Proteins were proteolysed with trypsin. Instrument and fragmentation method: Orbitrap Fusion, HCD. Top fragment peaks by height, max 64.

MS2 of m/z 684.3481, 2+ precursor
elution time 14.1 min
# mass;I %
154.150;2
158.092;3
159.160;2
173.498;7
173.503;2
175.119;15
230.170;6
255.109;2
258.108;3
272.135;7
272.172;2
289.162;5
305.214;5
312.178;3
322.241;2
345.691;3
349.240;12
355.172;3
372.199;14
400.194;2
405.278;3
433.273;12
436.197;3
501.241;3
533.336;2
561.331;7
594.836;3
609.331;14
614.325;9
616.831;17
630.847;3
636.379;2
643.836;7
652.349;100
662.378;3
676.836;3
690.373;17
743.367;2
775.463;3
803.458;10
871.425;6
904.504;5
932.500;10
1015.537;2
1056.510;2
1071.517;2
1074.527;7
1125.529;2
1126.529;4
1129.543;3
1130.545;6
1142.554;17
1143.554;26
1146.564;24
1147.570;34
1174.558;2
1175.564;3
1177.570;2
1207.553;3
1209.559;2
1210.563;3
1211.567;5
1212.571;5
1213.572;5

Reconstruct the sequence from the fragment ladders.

Precursor at m/z 684.3481 and 2+, hence neutral mass 1366.682 Da.

y series, read from the C-terminus, beginning at water plus a proton (19.018):
y1 175.119: +156.101 = R
y2 289.162: +114.043 = N
y3 436.197: +147.035 = M(+15.99)
MH+ minus the last y ion: 931.49 = an unread stretch

b ions: N-terminus first, starting mass one proton (1.007):
b1 433.273: +432.266 = Q with the terminal +304.21
b2 561.331: +128.058 = Q
b3 690.373: +129.042 = E
b4 803.458: +113.085 = L/I
b5 932.500: +129.042 = E
End of the b ladder to MH+ - H2O: 417.18 = an unread stretch

Match = [+304.2071]-QQEIEM[+15.9949]NR, mass (calc.) = 1366.684 Da. The mass differences alone cannot distinguish L from I.

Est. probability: 99%
Peak labels: 175.12 [y1], 289.16 [y2], 436.20 [y3], 433.27 [b1], 561.33 [b2], 690.37 [b3], 803.46 [b4], 932.50 [b5], 158.09 [y1-NH3], 272.14 [y2-NH3], 372.20 [y3-CH4SO], 501.24 [y4-CH4SO], 614.33 [y5-CH4SO], 743.37 [y6-CH4SO], 871.43 [y7-CH4SO], 1015.54 [b6-CH4SO], 1175.56 [b7-H2O], 405.28 [a1], 533.34 [a2], 662.38 [a3], 775.46 [a4], 904.50 [a5], 652.35 [precursor-CH4SO++], 305.21 [cleaved tag]